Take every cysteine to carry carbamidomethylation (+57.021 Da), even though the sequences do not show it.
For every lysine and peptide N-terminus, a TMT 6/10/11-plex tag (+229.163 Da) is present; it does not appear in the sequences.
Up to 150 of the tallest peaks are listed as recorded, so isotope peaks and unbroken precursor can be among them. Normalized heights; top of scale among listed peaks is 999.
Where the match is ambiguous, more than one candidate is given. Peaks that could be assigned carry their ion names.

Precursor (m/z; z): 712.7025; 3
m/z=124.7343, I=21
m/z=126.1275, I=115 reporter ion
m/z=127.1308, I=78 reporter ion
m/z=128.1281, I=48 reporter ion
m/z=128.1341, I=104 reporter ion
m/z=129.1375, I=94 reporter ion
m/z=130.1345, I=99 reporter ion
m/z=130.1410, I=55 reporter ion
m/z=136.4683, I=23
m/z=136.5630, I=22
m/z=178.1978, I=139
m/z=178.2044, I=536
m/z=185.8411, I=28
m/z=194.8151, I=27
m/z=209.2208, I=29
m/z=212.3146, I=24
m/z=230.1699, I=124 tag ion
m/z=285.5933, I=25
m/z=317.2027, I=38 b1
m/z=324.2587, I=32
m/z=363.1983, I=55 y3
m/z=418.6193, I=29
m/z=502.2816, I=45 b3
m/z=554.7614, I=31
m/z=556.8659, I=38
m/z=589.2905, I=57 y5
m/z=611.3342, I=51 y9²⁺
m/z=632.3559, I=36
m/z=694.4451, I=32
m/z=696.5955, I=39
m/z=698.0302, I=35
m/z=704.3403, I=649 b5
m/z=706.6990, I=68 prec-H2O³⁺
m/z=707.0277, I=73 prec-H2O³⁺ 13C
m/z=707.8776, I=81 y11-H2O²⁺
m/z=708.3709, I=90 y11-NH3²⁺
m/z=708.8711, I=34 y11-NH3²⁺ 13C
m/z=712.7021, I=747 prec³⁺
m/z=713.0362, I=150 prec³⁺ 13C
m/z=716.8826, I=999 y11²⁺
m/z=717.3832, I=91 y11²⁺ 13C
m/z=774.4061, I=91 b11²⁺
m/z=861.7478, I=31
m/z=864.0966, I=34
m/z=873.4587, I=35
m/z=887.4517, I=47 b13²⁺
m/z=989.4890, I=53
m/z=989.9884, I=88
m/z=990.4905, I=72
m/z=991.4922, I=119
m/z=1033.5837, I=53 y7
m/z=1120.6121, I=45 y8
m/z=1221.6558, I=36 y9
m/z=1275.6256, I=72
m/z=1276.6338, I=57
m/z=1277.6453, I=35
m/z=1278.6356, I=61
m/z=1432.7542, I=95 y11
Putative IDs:
#1 SANSDPNTSSKPESTR (secure, 99%)
Elemental formula: C81[13C]8H148N24[15N]2O34; Monoisotopic mass: 2135.0860 Da; Mass error: -0.2 ppm; Backbone bonds with an ion: 8 of 15; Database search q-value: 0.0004; Neutral mass: 2135.086 Da

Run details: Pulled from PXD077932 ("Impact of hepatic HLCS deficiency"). Sample from Mus musculus. Sample details: run type: fraction series; material: liver; genotype: Hlcs floxed; time: 24 h fasted; tmt mix: eGFP-injected control and iCre-injected Hlcs liver knockout; fraction: 21. The proteins were cleaved with trypsin. The spectra come from Orbitrap Fusion Lumos, and fragmentation was by HCD.